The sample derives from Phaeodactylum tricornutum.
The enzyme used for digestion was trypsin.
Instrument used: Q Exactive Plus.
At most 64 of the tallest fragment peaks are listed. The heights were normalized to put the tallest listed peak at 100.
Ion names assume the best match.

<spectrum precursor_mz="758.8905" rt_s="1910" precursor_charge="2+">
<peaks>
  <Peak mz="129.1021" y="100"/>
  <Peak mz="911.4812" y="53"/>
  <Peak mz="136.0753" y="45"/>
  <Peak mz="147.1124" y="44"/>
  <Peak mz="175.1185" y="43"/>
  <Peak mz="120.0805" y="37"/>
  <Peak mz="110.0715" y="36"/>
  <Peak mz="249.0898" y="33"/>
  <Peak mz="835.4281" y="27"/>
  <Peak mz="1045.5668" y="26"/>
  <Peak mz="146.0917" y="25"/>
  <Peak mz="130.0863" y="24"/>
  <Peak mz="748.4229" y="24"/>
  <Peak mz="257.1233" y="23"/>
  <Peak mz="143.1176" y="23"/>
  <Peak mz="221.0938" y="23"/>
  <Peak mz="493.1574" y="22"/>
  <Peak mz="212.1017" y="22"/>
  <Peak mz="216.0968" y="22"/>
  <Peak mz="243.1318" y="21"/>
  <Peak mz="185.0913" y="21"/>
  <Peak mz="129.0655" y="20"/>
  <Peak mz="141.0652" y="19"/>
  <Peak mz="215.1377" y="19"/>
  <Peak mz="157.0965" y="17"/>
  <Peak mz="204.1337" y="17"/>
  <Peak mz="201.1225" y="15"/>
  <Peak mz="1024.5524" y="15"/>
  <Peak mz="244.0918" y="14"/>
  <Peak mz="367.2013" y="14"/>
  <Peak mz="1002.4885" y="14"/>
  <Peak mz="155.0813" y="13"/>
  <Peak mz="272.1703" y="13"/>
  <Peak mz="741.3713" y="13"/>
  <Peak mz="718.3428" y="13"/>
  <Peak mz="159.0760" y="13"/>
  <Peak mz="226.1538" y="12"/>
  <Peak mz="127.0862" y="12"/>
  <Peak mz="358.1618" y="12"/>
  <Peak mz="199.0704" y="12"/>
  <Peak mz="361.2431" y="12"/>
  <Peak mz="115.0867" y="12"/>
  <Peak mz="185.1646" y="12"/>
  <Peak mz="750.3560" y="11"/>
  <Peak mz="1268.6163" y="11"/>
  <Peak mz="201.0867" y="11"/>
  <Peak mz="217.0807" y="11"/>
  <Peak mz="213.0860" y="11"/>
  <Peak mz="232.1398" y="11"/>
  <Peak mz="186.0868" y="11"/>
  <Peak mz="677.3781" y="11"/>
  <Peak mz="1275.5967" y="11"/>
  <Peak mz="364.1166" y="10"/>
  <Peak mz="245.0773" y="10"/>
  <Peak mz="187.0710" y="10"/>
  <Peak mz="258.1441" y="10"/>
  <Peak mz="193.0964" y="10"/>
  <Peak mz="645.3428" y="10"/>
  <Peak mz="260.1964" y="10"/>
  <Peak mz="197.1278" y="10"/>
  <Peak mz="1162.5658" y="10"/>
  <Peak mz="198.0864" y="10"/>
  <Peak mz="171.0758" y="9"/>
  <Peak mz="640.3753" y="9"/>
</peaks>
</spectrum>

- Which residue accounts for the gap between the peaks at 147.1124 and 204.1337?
  Gap 57.0213: glycine (G), residue mass 57.0215.

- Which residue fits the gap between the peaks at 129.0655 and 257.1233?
  The difference is 128.0578, which corresponds to glutamine (Q), residue mass 128.0586.

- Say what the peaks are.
  147.1124 → y_1 +K
204.1337 → y_2 +G
835.4281 → y_8
1045.5668 → y_10 +PL
129.0655 → b_1 +[Carbamidomethyl]-A
257.1233 → b_2 +Q
129.1021 → y_1-H2O
130.0863 → y_1-NH3
136.0753 → immonium Y

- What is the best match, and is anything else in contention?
  [Carbamidomethyl]-AQNTPLPSNVAYGK, fairly confident, 90%